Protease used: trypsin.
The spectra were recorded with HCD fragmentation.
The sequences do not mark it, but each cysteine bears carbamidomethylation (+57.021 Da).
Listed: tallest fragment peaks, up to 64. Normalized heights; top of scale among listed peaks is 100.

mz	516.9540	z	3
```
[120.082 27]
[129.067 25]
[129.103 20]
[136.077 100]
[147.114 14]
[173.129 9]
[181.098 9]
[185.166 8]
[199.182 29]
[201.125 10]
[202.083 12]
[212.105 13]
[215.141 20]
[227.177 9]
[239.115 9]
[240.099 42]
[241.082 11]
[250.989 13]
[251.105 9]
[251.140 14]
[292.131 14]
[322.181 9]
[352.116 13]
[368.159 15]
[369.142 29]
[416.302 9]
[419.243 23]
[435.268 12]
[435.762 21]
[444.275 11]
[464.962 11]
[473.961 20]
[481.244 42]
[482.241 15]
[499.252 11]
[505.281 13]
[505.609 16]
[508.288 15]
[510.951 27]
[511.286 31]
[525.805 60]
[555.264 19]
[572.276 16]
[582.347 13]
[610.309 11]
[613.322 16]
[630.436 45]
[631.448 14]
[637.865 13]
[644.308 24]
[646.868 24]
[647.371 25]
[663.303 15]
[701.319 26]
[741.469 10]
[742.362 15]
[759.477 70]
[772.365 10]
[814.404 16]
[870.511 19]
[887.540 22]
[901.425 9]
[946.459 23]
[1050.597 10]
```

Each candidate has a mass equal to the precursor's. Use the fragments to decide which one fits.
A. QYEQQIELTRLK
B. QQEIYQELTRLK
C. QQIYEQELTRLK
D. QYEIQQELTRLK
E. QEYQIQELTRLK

Choice B, QQEIYQELTRLK. Ion matches (b and y): 5 for A, 11 for B, 7 for C, 7 for D and 6 for E.

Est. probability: 0.99
Peak annotations: 136.077 [imm. Y], 759.477 [y6], 525.805 [y8 2+], 630.436 [y5], 240.099 [b2-NH3], 481.244 [b4-H2O], 511.286 [parent-NH3 3+], 369.142 [b3-NH3], 510.951 [parent-H2O 3+], 647.371 [y10 2+ 13C], 644.308 [b5-H2O], 646.868 [y10 2+], 887.540 [y7], 435.762 [y7-NH3 2+], 129.103 [y1-H2O], 215.141 [internal LT], 870.511 [y7-NH3], 368.159 [b3-H2O], 147.114 [y1], 292.131 [internal YQ], 582.347 [y9 2+], 637.865 [y10-H2O 2+], 435.268 [y7-H2O 2+], 499.252 [b4], 444.275 [y7 2+], 741.469 [y6-H2O], 1050.597 [y8], 772.365 [b6-H2O], 239.115 [b2-H2O], 416.302 [y3]